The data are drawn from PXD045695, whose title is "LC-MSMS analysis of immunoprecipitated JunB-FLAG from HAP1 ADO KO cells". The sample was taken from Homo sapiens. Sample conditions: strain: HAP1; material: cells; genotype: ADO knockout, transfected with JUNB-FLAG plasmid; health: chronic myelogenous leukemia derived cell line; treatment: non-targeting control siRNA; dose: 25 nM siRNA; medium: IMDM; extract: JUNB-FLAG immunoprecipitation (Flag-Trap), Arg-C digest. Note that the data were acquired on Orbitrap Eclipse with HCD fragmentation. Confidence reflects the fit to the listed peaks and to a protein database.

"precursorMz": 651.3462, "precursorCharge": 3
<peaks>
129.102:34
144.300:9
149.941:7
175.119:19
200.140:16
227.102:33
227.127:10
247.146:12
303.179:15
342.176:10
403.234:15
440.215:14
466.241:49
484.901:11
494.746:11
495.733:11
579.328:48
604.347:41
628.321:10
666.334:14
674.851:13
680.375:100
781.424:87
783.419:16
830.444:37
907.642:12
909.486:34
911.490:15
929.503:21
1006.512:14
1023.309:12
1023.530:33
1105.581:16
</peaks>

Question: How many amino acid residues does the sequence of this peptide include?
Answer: It has 17 residues.

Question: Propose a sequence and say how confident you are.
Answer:
- AKFVGTPEVNQTTLYQR (99%)

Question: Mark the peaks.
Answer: {"680.375": "y5", "781.424": "y6", "466.241": "y3", "579.328": "y4", "604.347": "b6", "830.444": "b8", "909.486": "y7", "1023.530": "y8", "227.102": "int(PE)", "929.503": "b9", "175.119": "y1", "200.140": "b2", "1105.581": "y9-NH3", "303.179": "y2", "666.334": "y11-NH3 2+", "440.215": "int(PEVN)", "674.851": "y11 2+", "247.146": "int(FV)", "628.321": "b12-NH3 2+"}

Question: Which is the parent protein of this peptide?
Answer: Metalloproteinase inhibitor 1 (TIMP1, P01033), residues 44 to 60.

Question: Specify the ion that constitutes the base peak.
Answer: mz=680.375; ion=y5; description=the last 5 residues (TLYQR), charge 1+